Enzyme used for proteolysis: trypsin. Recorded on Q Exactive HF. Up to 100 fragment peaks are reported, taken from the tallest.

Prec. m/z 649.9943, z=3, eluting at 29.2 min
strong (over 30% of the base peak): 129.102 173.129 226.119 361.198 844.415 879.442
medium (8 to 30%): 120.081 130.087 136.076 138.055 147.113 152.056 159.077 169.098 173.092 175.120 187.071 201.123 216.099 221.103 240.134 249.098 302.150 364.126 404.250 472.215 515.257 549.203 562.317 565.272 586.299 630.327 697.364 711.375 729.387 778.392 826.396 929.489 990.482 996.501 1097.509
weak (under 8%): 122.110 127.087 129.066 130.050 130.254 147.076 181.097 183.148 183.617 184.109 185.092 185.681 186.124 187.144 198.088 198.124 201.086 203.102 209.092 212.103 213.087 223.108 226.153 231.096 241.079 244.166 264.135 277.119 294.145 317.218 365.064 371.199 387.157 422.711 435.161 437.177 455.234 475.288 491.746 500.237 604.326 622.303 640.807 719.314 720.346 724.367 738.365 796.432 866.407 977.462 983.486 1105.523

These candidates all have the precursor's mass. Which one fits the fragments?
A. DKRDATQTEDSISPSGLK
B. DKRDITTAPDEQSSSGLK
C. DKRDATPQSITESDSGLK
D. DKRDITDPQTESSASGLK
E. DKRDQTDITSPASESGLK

D, sequence DKRDITDPQTESSASGLK.

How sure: near certain
Assigned peaks:
mz,ion
129.102,y1-H2O
130.087,y1-NH3
147.113,y1
198.088,internal ASG-H2O
216.099,internal ASG
226.119,b2-H2O
317.218,y3
404.250,y4
422.711,b7++
475.288,y5
515.257,b4
562.317,y6
711.375,b6-H2O
729.387,b6
778.392,y8
844.415,b7
879.442,y9
990.482,y10-NH3